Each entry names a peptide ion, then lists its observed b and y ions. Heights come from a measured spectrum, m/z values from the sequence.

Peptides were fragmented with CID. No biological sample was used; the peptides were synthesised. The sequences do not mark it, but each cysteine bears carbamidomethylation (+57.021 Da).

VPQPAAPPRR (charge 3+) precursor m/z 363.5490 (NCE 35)
166.114[1] (y2²⁺)
175.119[10] (y1)
197.128[62] (b2)
214.640[1] (y3²⁺)
263.166[132] (y4²⁺)
298.685[43] (y5²⁺)
325.187[103] (b3)
334.204[35] (y6²⁺)
382.730[1000] (y7²⁺)
422.240[2] (b4)
428.273[8] (y3)
446.759[500] (y8²⁺)
457.764[11] (b9²⁺)
493.277[3] (b5)
495.286[778] (y9²⁺)
525.326[10] (y4)
564.314[9] (b6)
596.363[2] (y5)
667.400[1] (y6)
764.453[4] (y7)

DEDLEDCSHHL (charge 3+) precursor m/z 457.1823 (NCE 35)
132.102[1] (y1)
203.614[3] (y3²⁺)
245.077[141] (b2)
247.130[2] (y4²⁺)
269.161[8] (y2)
327.145[38] (y5²⁺)
360.104[53] (b3)
384.658[164] (y6²⁺)
406.220[9] (y3)
449.180[306] (y7²⁺)
473.188[27] (b4)
493.252[22] (y4)
505.722[303] (y8²⁺)
551.193[3] (b9²⁺)
563.235[1000] (y9²⁺)
602.230[17] (b5)
619.723[36] (b10²⁺)
627.756[164] (y10²⁺)
653.282[11] (y5)
717.257[13] (b6)
768.309[24] (y6)
877.288[1] (b7)
897.352[8] (y7)
1101.379[1] (b9)

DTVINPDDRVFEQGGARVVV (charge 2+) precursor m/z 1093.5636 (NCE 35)
316.150[2] (b3)
316.223[2] (y3)
429.234[6] (b4)
472.324[5] (y4)
531.291[1] (y10²⁺)
543.277[14] (b5)
543.361[14] (y5)
563.280[1] (b10²⁺)
600.383[29] (y6)
636.815[2] (b11²⁺)
640.330[9] (b6)
657.404[32] (y7)
658.875[295] (y12²⁺)
701.336[1] (b12²⁺)
716.389[471] (y13²⁺)
755.357[9] (b7)
765.365[11] (b13²⁺)
785.463[115] (y8)
822.387[37] (b15²⁺)
822.429[37] (y15²⁺)
857.905[2] (b16²⁺)
870.384[28] (b8)
879.450[37] (y16²⁺)
914.505[31] (y9)
935.956[107] (b17²⁺)
935.992[107] (y17²⁺)
985.490[55] (b18²⁺)
985.526[55] (y18²⁺)
1026.485[31] (b9)
1036.050[1000] (y19²⁺)
1061.574[56] (y10)
1125.553[7] (b10)
1160.642[42] (y11)
1272.622[17] (b11)
1316.743[53] (y12)
1401.664[84] (b12)
1431.770[17] (y13)
1529.723[18] (b13)
1546.797[2] (y14)
1586.745[5] (b14)
1643.766[7] (b15)
1643.850[7] (y15)
1714.803[5] (b16)
1757.893[1] (y16)
1870.904[1] (b17)
1870.977[1] (y17)

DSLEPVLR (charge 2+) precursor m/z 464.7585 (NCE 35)
175.119[61] (y1)
203.066[73] (b2)
288.203[40] (y2)
307.187[10] (y5²⁺)
316.150[100] (b3)
363.729[155] (y6²⁺)
387.271[11] (y3)
407.245[17] (y7²⁺)
445.193[541] (b4)
484.324[1000] (y4)
542.246[4] (b5)
613.367[527] (y5)
641.314[10] (b6)
726.451[199] (y6)
754.398[25] (b7)
813.483[1] (y7)

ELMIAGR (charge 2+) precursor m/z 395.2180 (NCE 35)
175.119[11] (y1)
208.634[3] (y4²⁺)
232.140[398] (y2)
243.134[53] (b2)
274.155[131] (y5²⁺)
303.178[1000] (y3)
330.697[3] (y6²⁺)
374.174[32] (b3)
416.262[294] (y4)
487.258[23] (b4)
547.302[156] (y5)
558.296[8] (b5)
615.317[2] (b6)
660.386[1] (y6)

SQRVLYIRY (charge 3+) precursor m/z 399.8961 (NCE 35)
182.081[229] (y1)
216.098[70] (b2)
226.137[45] (y3²⁺)
236.137[99] (b4²⁺)
292.679[379] (b5²⁺)
307.668[316] (y4²⁺)
338.182[170] (y2)
364.211[141] (y5²⁺)
372.199[160] (b3)
374.211[195] (b6²⁺)
413.745[16] (y6²⁺)
430.753[20] (b7²⁺)
451.266[555] (y3)
471.267[206] (b4)
491.795[582] (y7²⁺)
508.804[109] (b8²⁺)
555.825[70] (y8²⁺)
584.352[265] (b5)
614.330[1000] (y4)
727.414[92] (y5)
747.415[24] (b6)
1016.600[2] (b8)

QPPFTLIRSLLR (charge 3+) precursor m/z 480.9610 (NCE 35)
144.605[1] (y2²⁺)
175.119[12] (y1)
201.147[5] (y3²⁺)
226.119[2] (b2)
244.663[2] (y4²⁺)
288.203[100] (y2)
322.714[88] (y5²⁺)
323.171[22] (b3)
379.256[138] (y6²⁺)
401.287[13] (y3)
435.798[225] (y7²⁺)
477.282[3] (b8²⁺)
486.322[111] (y8²⁺)
488.319[38] (y4)
520.798[2] (b9²⁺)
559.856[162] (y9²⁺)
571.287[3] (b5)
577.340[4] (b10²⁺)
608.382[1000] (y10²⁺)
644.420[1] (y5)
656.909[2] (y11²⁺)
684.372[2] (b6)
797.456[2] (b7)
1118.704[1] (y9)

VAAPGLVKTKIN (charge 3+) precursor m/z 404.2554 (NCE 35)
133.061[1] (y1)
171.113[66] (b2)
242.150[12] (b3)
246.145[2] (y2)
302.195[2] (y5²⁺)
339.203[3] (b4)
368.739[1] (b8²⁺)
374.240[1] (y3)
396.224[5] (b5)
419.263[3] (b9²⁺)
436.782[3] (y8²⁺)
475.287[3] (y4)
483.311[1] (b10²⁺)
485.308[101] (y9²⁺)
509.308[3] (b6)
520.827[1000] (y10²⁺)
539.853[3] (b11²⁺)
556.345[321] (y11²⁺)
603.382[4] (y5)
608.377[1] (b7)
702.451[4] (y6)
736.472[1] (b8)
815.535[1] (y7)
837.519[1] (b9)
872.556[1] (y8)
969.609[1] (y9)

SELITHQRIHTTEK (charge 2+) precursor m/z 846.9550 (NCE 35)
276.155[49] (y2)
330.166[131] (b3)
377.203[174] (y3)
443.250[46] (b4)
478.251[261] (y4)
483.262[3] (b8²⁺)
539.804[5] (b9²⁺)
544.298[53] (b5)
575.310[115] (y9²⁺)
608.333[190] (b10²⁺)
615.310[369] (y5)
625.834[151] (y10²⁺)
658.857[47] (b11²⁺)
681.357[140] (b6)
682.376[202] (y11²⁺)
709.381[125] (b12²⁺)
728.394[86] (y6)
738.918[440] (y12²⁺)
773.902[1000] (b13²⁺)
803.439[178] (y13²⁺)
809.415[216] (b7)
884.495[300] (y7)
965.516[311] (b8)
1012.553[265] (y8)
1078.600[619] (b9)
1149.612[423] (y9)
1215.659[577] (b10)
1250.660[287] (y10)
1316.707[89] (b11)
1363.744[42] (y11)
1417.755[10] (b12)
1476.828[14] (y12)
1546.797[15] (b13)

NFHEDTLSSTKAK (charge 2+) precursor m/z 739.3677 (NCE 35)
218.150[16] (y2)
262.119[13] (b2)
346.245[26] (y3)
399.178[87] (b3)
418.248[1] (y8²⁺)
429.193[6] (b7²⁺)
447.293[23] (y4)
475.761[6] (y9²⁺)
516.225[6] (b9²⁺)
528.220[71] (b4)
534.325[39] (y5)
540.283[12] (y10²⁺)
566.749[1] (b10²⁺)
608.812[1000] (y11²⁺)
621.357[123] (y6)
643.247[128] (b5)
666.315[126] (b12²⁺)
682.346[145] (y12²⁺)
734.441[5] (y7)
744.295[7] (b6)
835.488[161] (y8)
857.379[55] (b7)
944.411[55] (b8)
950.515[261] (y9)
1031.443[10] (b9)
1079.558[279] (y10)
1132.491[24] (b10)
1216.617[88] (y11)
1260.585[51] (b11)
1331.623[14] (b12)